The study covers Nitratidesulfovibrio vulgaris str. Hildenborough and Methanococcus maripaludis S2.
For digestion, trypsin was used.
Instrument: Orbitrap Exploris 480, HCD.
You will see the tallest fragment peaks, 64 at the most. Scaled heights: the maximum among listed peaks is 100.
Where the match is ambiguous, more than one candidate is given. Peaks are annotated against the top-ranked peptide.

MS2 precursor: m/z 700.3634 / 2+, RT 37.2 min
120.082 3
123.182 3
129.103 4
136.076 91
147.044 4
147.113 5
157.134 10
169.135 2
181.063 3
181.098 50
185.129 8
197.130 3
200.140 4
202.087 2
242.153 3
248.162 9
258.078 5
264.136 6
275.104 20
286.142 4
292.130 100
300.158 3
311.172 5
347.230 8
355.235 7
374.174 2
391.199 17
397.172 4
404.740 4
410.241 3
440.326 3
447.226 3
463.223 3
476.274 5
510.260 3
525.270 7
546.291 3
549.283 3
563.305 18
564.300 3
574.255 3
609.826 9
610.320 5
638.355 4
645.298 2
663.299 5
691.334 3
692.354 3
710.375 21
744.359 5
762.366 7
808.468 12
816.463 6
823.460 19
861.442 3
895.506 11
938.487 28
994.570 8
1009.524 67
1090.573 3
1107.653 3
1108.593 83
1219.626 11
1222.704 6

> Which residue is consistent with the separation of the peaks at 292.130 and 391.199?
A difference of 99.069 is observed; it matches valine (V), residue mass 99.068.

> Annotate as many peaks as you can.
292.130 [b2]; 136.076 [Y immonium]; 1108.593 [y10]; 1009.524 [y9]; 938.487 [y8]; 710.375 [y6]; 275.104 [b2-NH3]; 823.460 [y7]; 563.305 [y5]; 391.199 [b3]; 1219.626 [y11-NH3]; 248.162 [y2]; 609.826 [y11-H2O 2+]; 347.230 [y3]; 264.136 [a2]; 476.274 [y4]; 147.113 [y1]; 610.320 [y11-NH3 2+]; 286.142 [int(VAD)]; 129.103 [y1-H2O]; 300.158 [int(ADL)]; 463.223 [int(DLFS)]; 546.291 [y10-NH3 2+]; 447.226 [int(ADLF)]; 1090.573 [y10-H2O]; 120.082 [F immonium]; 374.174 [b3-NH3]

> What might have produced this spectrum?
YQVADLFSEVTK
Assignment confidence: almost certain
Alternative assignments: none close
Likely co-fragmented peptide: AILGLPVNVDIVSPGASHVIK, 3+, precursor 700.42. Ions: 185.129 [b2]; 355.235 [b4]; 808.468 [y8]; 895.506 [y9]; 994.570 [y10]; 1107.653 [y11]